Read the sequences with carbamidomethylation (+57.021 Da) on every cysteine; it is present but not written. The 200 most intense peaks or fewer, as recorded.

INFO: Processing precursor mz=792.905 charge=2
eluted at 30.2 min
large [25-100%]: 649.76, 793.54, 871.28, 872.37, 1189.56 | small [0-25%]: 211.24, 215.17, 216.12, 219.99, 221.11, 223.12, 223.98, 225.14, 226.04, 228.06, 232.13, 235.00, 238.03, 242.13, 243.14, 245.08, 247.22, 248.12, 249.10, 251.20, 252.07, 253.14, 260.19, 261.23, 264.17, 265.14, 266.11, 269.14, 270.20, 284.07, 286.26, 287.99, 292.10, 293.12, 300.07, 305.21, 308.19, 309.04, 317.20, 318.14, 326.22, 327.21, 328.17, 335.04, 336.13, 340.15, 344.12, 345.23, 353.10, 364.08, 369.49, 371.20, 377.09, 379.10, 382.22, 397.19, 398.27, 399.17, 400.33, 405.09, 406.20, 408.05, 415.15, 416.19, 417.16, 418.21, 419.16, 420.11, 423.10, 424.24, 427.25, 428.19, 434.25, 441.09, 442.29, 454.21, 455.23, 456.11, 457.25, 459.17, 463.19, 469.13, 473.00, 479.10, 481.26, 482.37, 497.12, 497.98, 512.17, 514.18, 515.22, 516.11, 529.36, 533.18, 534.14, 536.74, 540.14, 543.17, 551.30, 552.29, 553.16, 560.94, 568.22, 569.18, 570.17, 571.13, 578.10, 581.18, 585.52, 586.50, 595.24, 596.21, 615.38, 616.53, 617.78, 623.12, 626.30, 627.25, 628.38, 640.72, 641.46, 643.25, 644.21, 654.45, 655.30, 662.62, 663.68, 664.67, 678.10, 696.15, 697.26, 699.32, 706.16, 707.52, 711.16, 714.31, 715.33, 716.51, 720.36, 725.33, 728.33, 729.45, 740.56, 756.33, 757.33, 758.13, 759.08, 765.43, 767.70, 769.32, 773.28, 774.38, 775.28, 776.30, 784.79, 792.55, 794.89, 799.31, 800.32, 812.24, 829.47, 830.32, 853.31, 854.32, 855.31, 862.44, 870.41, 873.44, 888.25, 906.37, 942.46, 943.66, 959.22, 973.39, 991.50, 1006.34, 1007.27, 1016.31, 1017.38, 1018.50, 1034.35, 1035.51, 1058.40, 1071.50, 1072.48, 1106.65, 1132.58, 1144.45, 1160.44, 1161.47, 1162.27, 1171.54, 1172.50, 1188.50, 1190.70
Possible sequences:
#1 RIEDELDYPGHIK, 99%
Modifications: none | Intensity explained: 24% | Bond coverage: 10 of 12 | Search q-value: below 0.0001 | Protein match: Ribonuclease Y (rny, O31774) | Position in protein: 494-506 | Species: Bacillus subtilis
Assigned peaks:
260.19 → y2
397.19 → y3
454.21 → y4
551.30 → y5
714.31 → y6
942.46 → y8
1071.50 → y9
270.20 → b2
399.17 → b3
514.18 → b4
643.25 → b5
756.33 → b6
871.28 → b7
1034.35 → b8
1188.50 → b10
697.26 → y6-NH3
382.22 → b3-NH3
497.12 → b4-NH3
626.30 → b5-NH3
853.31 → b7-H2O
854.32 → b7-NH3
1017.38 → b8-NH3
1171.54 → b10-NH3
371.20 → a3
649.76 → y11-H2O^2+ or y11-NH3^2+
784.79 → parent-NH3^2+
400.33 → b3 isotope
497.98 → b4-NH3 isotope
644.21 → b5 isotope
943.66 → y8 isotope

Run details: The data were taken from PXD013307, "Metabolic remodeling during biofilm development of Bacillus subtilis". This one is from Bacillus subtilis subsp. subtilis NCIB 3610 = ATCC 6051 = DSM 10. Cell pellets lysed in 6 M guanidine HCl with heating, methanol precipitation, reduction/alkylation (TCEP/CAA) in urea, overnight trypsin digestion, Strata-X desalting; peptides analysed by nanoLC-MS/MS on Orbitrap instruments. The protease used was trypsin. Fragmentation by HCD. Fragment m/z values are accurate only to about 0.5.